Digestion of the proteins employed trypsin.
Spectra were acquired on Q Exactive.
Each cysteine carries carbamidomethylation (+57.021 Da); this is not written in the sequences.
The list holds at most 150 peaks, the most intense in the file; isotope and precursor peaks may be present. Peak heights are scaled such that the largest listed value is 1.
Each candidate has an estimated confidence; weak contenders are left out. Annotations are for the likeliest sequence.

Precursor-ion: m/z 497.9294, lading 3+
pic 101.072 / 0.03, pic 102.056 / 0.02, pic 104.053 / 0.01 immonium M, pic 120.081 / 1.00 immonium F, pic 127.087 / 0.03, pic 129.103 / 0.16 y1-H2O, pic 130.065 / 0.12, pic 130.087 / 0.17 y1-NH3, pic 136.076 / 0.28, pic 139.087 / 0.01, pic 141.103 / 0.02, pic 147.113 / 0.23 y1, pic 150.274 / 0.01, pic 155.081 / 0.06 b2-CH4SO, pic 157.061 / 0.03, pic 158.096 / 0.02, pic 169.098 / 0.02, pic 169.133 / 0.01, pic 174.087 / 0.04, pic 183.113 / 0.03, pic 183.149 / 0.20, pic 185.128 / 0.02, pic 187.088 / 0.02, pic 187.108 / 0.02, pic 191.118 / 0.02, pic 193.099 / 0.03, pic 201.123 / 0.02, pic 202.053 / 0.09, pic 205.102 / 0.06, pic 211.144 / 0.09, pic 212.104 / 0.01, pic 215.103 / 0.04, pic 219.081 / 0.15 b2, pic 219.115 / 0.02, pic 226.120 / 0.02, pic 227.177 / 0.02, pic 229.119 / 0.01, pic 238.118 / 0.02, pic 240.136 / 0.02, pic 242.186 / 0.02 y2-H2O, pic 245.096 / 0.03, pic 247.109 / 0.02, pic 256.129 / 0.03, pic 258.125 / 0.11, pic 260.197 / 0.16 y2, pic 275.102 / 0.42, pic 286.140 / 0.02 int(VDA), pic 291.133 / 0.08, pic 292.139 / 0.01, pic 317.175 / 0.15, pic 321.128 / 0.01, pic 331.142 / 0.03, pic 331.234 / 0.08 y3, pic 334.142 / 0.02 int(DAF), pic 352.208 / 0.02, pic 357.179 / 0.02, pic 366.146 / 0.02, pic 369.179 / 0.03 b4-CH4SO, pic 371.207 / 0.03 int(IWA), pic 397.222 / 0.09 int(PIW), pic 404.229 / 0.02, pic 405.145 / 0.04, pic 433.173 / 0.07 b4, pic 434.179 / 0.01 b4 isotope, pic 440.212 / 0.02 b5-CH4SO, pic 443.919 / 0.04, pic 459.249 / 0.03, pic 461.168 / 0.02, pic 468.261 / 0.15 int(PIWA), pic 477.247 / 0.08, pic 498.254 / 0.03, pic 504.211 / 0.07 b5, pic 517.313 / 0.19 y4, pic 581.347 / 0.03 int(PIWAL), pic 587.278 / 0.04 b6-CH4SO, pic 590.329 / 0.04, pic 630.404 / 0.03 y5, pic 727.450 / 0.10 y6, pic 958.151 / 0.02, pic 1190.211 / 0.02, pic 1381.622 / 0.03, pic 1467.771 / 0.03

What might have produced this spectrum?
AM(+15.99)VDAFNPIWALK (0.99)